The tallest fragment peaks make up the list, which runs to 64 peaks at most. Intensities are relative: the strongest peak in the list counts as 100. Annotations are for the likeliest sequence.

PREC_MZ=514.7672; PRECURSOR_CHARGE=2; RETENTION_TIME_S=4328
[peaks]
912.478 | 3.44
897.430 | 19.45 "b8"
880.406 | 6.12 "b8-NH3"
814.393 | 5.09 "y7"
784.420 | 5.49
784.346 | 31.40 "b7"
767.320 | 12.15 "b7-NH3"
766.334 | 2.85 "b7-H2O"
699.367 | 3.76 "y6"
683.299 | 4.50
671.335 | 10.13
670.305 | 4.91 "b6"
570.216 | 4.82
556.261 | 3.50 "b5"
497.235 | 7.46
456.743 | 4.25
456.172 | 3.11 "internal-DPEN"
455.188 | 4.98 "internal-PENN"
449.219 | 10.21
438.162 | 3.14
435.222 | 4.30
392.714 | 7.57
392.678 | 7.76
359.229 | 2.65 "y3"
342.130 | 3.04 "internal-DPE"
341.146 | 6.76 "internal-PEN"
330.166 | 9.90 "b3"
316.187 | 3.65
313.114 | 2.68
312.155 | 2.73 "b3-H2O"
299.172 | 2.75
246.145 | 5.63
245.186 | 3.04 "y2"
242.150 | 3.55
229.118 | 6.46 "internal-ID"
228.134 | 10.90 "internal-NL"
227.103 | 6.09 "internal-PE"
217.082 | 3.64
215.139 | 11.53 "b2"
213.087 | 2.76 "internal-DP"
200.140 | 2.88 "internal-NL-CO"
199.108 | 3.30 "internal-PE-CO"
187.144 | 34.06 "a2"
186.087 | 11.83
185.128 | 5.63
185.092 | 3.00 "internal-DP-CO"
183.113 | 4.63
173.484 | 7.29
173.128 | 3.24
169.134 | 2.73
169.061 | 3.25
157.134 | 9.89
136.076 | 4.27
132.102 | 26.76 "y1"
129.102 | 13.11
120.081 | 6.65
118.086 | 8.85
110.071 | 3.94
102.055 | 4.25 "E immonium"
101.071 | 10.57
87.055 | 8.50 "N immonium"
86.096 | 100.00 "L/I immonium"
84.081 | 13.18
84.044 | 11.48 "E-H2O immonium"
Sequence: TIDPENNLI (99%)
Calculated monoisotopic mass: 1027.5186 Da
Taxon: Homo sapiens

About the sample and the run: Origin (species): Homo sapiens. Conditions of this sample: run type: fraction series; strain: SK-N-MC expressing HLA-A*02:01; material: cells; health: Ewing sarcoma; treatment: interferon gamma; dose: 100 IU/mL; time: 24 h; extract: HLA class I peptides (bb7.2 immunoprecipitation); fraction: 9. Protease treatment was omitted before the peptides were measured. Spectra were acquired by HCD fragmentation; the instrument was Orbitrap Fusion.